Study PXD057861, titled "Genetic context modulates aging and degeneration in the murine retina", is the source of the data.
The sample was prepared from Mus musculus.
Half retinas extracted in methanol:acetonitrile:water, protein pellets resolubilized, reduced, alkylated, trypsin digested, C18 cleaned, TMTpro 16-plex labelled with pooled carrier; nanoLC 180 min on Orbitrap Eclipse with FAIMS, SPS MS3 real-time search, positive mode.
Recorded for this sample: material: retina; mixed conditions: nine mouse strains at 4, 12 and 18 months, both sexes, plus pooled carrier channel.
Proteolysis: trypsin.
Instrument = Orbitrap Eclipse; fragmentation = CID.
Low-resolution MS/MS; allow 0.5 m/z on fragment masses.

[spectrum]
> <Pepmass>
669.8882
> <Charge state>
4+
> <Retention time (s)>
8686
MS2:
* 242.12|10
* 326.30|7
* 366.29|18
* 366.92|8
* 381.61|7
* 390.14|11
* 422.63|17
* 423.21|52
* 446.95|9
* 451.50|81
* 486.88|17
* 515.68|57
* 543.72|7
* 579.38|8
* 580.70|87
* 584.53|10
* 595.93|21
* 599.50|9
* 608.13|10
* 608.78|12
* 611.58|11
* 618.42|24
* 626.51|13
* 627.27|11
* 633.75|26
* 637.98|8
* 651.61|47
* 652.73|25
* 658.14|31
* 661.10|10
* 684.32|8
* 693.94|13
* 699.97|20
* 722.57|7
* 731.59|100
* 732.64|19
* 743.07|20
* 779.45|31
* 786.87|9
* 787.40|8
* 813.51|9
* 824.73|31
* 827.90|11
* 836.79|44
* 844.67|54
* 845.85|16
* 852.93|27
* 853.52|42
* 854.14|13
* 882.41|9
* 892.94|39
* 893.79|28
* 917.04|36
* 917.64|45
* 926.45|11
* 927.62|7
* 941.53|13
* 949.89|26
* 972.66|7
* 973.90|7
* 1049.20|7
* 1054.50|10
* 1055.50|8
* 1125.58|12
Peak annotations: 731.59 b4 or y10(2+); 580.70 y2; 451.50 y1; 515.68 b7(2+); 844.67 b5; 651.61 y3; 836.79 b13(2+); 892.94 b14(2+) or y5; 917.04 y14(2+); 779.45 y4; 658.14 b10(2+); 824.73 y12(2+); 949.89 b15(2+); 652.73 y3 isotope; 618.42 b3; 845.85 b5 isotope; 608.78 b9(2+); 599.50 b9-H2O(2+); 446.95 y5(2+); 787.40 b12(2+) or y11-H2O(2+); 972.66 b6; 326.30 y3(2+); 1049.20 b17(2+)
Match: (+304.21)-LEALLQGGEVEEVILQAEK(+304.21)
Estimated probability: 99%
Modifications: a TMTpro tag on the N-terminus and a TMTpro tag on K19 | Calculated mass: 2675.5242 Da | Error: -0.2 ppm | Matched intensity: 56% | Bond coverage: 12 of 18 | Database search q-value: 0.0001 | Protein: NADH dehydrogenase [ubiquinone] 1 alpha subcomplex subunit 5 (Ndufa5, Q9CPP6) | Residues: 68-86 | Species: Mus musculus | Observed mass: 2675.524 Da | Residues the ladder does not order: L1-A3, G8-E9, E11-V13